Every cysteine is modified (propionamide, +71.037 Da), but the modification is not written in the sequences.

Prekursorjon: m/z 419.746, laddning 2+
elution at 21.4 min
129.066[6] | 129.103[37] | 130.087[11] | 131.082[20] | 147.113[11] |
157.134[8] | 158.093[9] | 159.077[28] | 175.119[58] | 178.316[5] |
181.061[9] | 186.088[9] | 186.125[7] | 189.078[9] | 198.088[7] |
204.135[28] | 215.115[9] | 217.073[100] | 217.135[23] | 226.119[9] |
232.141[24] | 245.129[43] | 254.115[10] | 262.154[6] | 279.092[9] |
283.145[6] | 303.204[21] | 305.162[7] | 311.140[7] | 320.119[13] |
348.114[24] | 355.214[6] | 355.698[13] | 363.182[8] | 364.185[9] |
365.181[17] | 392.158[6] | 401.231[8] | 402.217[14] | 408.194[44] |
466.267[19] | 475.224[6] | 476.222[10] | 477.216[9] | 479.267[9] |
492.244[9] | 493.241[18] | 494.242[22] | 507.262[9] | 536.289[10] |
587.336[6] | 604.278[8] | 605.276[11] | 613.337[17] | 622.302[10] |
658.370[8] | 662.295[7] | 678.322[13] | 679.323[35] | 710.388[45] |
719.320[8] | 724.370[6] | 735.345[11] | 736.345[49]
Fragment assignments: 129.103 (y1-H2O); 130.087 (y1-NH3); 147.113 (y1); 186.125 (y2-H2O); 204.135 (y2); 303.204 (y3); 355.214 (b3-H2O); 355.698 (y6^2); 466.267 (y4); 536.289 (b4); 613.337 (y5); 710.388 (y6)
Proposed peptide: KPFYVGK, probability 0.99
Mods: none
Molecular formula: C42H63N9O9
Share of listed intensity explained: 21%
Bond coverage: 6 of 6
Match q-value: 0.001
Measured neutral mass: 837.477 Da
Residues the ladder does not order: none

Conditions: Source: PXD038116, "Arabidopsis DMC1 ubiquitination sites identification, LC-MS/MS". The sample: organism: Arabidopsis thaliana; material: recombinant DMC1 protein purified from Escherichia coli; treatment: in vitro ubiquitination assay. Proteolysis was carried out with trypsin. MS instrument: Orbitrap Fusion Lumos.